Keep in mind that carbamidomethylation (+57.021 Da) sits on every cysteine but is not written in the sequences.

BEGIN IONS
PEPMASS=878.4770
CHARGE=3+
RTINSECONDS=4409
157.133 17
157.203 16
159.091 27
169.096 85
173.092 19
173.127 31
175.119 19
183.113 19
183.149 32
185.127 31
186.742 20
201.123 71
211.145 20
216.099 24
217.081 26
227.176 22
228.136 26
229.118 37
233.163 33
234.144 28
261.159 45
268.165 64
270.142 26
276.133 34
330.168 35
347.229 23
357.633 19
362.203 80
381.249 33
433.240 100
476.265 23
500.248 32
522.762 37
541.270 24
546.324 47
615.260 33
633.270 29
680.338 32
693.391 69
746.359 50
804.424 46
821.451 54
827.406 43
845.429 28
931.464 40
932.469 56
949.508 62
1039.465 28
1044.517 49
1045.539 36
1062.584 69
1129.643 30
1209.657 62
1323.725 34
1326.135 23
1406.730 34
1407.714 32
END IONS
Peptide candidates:
1. ISSETDLVQAPAVLFLQQFLASQK [confident]
Chemical formula: C120H193N29O37
Theoretical neutral mass: 2632.4112 Da
Intensity explained: 68%
Bond coverage: 13 of 23
Order not shown by the fragments: I1-S2, S3-D6, Q9-A10, P11-L14, S22-K24
Fragment matches: 362.203 = y3+ +SQK, 433.240 = y4+ +A, 546.324 = y5+ +L, 693.391 = y6+ +F, 821.451 = y7+ +Q, 949.508 = y8+ +Q, 1062.584 = y9+ +L, 1209.657 = y10+ +F, 201.123 = b2+ +IS, 633.270 = b6+, 746.359 = b7+ +L, 845.429 = b8+ +V, 1044.517 = b10+ +QA, 173.092 = y3-NH3++, 804.424 = y7-NH3+, 183.113 = b2-H2O+, 270.142 = b3-H2O+, 615.260 = b6-H2O+, 827.406 = b8-H2O+, 173.127 = a2+, 157.133 = internal LA-CO, 169.096 = internal AP, 185.127 = internal LA, 216.099 = internal SQ, 217.081 = internal SE, 228.136 = internal VQ, 229.118 = internal DL, 233.163 = internal LF-CO, 261.159 = internal LF, 268.165 = internal PAV, 276.133 = internal QF, 330.168 = internal TDL, 381.249 = internal PAVL

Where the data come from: Enzyme used for proteolysis: trypsin. MS used: Orbitrap Fusion Lumos.